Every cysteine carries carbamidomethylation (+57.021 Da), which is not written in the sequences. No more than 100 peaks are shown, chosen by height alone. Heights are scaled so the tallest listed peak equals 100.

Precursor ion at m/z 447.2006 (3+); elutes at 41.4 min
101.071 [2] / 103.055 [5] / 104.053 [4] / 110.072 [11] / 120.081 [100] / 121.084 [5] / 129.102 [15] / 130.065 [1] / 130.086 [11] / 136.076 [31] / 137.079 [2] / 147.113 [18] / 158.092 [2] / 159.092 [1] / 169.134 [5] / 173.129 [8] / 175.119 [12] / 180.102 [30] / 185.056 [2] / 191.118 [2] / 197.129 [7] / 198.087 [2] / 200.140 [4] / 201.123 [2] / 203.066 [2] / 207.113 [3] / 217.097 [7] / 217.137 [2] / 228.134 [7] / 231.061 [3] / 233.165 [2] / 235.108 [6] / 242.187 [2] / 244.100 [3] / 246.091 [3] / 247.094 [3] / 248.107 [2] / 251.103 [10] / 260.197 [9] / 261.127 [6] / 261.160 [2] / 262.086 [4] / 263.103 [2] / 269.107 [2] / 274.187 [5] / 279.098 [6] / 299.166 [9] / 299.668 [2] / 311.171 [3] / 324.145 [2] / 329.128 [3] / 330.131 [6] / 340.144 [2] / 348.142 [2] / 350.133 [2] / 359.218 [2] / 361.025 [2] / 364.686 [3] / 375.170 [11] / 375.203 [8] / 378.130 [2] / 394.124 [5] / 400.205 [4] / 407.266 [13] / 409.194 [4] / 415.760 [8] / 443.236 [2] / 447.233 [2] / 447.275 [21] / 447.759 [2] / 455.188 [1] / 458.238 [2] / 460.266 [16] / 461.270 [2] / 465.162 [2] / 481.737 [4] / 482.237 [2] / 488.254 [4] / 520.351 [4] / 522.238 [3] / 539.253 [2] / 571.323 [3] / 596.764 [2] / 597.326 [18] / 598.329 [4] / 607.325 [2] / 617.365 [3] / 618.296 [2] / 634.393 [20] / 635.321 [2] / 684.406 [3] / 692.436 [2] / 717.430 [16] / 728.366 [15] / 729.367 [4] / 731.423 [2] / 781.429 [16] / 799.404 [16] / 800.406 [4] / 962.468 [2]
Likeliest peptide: FDDYAMHWVR (very high, 99%)
PTMs: none
Precursor mass error: -1.2 ppm
Intensity explained: 50%
Bonds covered: 9 of 9
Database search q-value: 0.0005
Residues the ladder does not order: none
Marked peaks: 104.053 -> immonium M, 110.072 -> immonium H, 120.081 -> immonium F, 121.084 -> immonium F 13C, 136.076 -> immonium Y, 137.079 -> immonium Y 13C, 158.092 -> y1-NH3, 159.092 -> immonium W, 175.119 -> y1, 203.066 -> internal-DD-CO, 231.061 -> internal-DD, 235.108 -> a2, 251.103 -> internal-DY-CO, 263.103 -> b2, 269.107 -> internal-MH, 274.187 -> y2, 279.098 -> internal-DY, 299.166 -> y4^2, 299.668 -> y4^2 13C, 324.145 -> internal-HW, 340.144 -> internal-AMH, 350.133 -> a3, 364.686 -> y5^2, 378.130 -> b3, 394.124 -> internal-DDY, 400.205 -> y6^2, 443.236 -> y3-NH3, 455.188 -> internal-MHW, 460.266 -> y3, 461.270 -> y3 13C, 465.162 -> internal-DDYA, 481.737 -> y7^2, 482.237 -> y7^2 13C, 539.253 -> y8^2, 596.764 -> y9^2, 597.326 -> y4, 598.329 -> y4 13C, 728.366 -> y5, 729.367 -> y5 13C, 799.404 -> y6, 800.406 -> y6 13C, 962.468 -> y7

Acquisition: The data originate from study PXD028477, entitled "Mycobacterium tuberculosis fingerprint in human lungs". Species listed for the study: Homo sapiens and Mycobacterium tuberculosis H37Rv. EBC lyophilised; 35 µg protein in 5% SDS, TCEP/chloroacetamide, S-Trap trypsin digestion; nanoLC C18 50 cm, 60 min gradient, Q Exactive HF-X DDA top12 HCD; Mascot search against human and M. tuberculosis H37Rv. Experimental condition: material: exhaled breath condensate; extract: total protein, trypsin digest. Cleavage enzyme: trypsin. The experiment used Q Exactive HF-X as its mass spectrometer.